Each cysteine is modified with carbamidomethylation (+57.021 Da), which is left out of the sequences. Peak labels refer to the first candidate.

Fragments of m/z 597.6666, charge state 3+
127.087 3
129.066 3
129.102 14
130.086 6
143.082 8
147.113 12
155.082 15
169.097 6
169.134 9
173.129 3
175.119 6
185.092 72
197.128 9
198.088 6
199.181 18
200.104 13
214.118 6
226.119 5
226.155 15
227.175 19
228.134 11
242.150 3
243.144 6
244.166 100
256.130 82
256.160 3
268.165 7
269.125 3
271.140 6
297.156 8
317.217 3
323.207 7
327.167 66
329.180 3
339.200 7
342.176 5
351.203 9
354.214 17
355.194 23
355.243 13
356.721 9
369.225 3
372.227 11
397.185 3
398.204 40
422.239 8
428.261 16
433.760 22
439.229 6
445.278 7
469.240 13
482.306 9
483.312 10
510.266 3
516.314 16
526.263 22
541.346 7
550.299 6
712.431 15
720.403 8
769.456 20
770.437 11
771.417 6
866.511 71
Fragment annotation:
147.113  y1 +K
317.217  y3 +GL
445.278  y4 +Q
516.314  y5 +A
712.431  y7 +PV
356.721  y7^2+
769.456  y8 +G
866.511  y9 +P
433.760  y9^2+
185.092  b2 +(ac)-AA
256.130  b3 +A
327.167  b4 +A
398.204  b5 +A
469.240  b6 +A
526.263  b7 +G
129.102  y1-H2O
130.086  y1-NH3
228.134  a3
127.087  internal-PG-CO
129.066  internal-AG
143.082  internal-AA
155.082  internal-PG
169.134  internal-PV-CO
197.128  internal-PV
200.104  internal-AQ
214.118  internal-AAA
268.165  internal-GLP
271.140  internal-AAAG
329.180  internal-ASGL
351.203  internal-PGPV
422.239  internal-PGPVA
550.299  internal-PGPVAQ
Leading candidate: (ac)-AAAAAAGAASGLPGPVAQGLK
Probability correct: 0.99
Precursor mass error: +5.2 ppm; Matched intensity: 62%; Bond coverage: 13 of 20; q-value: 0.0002; From protein: Importin N-terminal domain-containing protein (IPO9, A0ABI7WAX5); Position in protein: 2-22; Stretches of unproven order: A1-A2, A8-L12, P15-V16, G19-L20

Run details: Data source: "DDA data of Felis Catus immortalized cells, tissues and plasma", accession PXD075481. The biological source of the sample is Felis catus. The sample: material: brain tissue; health: healthy. Protease: trypsin. Fragmentation was carried out by HCD, with Q Exactive HF as the instrument.